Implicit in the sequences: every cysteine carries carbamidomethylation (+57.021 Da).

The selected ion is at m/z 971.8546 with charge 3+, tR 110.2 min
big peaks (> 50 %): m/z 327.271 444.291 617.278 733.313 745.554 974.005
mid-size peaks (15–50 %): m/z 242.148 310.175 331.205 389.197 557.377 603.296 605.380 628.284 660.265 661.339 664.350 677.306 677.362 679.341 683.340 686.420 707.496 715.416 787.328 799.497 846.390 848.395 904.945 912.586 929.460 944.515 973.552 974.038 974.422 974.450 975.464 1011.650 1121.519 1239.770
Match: DDFQNLIQFPEVEVVEVLLEIIGVR
Posterior probability: 99%
Molecular formula: C134H213N31O41 | Calculated mass: 2912.5535 Da | Precursor error: -4.0 ppm | Explained intensity: 33% | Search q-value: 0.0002 | Order not shown by the fragments: D1-L6, P10-V14, V15-E16, G23-R25
Marked peaks: 331.205 [y3], 444.291 [y4], 557.377 [y5], 686.420 [y6], 733.313 [b6], 799.497 [y7], 846.390 [b7], 912.586 [y8], 974.450 [b8], 1011.650 [y9], 1121.519 [b9], 1239.770 [y11]

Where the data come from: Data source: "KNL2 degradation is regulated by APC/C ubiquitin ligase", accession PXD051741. The specimen is from Arabidopsis thaliana. Sample details: extract: IgG bead affinity purification, in-gel tryptic digest. Protease for the digest: trypsin. Spectrometer: maXis.